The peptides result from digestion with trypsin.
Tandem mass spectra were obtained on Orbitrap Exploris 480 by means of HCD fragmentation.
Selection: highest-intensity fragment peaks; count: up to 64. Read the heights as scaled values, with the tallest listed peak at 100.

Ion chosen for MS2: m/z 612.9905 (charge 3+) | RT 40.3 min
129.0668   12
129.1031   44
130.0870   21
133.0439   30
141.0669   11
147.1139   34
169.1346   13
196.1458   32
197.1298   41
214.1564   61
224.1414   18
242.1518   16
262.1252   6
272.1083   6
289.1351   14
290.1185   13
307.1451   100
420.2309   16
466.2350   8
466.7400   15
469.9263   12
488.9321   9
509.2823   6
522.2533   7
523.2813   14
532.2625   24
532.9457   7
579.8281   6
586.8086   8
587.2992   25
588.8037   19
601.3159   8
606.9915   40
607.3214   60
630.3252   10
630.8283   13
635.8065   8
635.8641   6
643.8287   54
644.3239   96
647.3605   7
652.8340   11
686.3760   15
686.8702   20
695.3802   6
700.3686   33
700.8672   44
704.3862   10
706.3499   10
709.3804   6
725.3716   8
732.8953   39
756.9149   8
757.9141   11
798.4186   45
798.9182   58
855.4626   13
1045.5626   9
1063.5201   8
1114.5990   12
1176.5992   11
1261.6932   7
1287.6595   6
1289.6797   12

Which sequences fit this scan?
QLMGHRPQLENLLC[Carbamidomethyl]K
Conf.: 99%

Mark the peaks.
y1	147.1139
y2	307.1451
y3	420.2309
y5	647.3605
y8 2+	509.2823
y9	1114.5990
y11 2+	704.3862
y12 2+	732.8953
y12 3+	488.9321
y13 2+	798.4186
b2	242.1518
b11 2+	652.8340
b12 2+	709.3804
y1-H2O	129.1031
y1-NH3	130.0870
y2-H2O	289.1351
y2-NH3	290.1185
y11-H2O 2+	695.3802
b2-H2O	224.1414
b6-NH3	706.3499
b8-NH3 2+	466.2350
b10-H2O 2+	586.8086
b10-NH3 2+	587.2992
b11-H2O 2+	643.8287
b11-NH3 2+	644.3239
b12-H2O 2+	700.3686
b12-NH3 2+	700.8672
b13-H2O 2+	756.9149
a2	214.1564
precursor-H2O 3+	606.9915
precursor-NH3 3+	607.3214
immonium C(cam)	133.0439
y13 2+ isotope	798.9182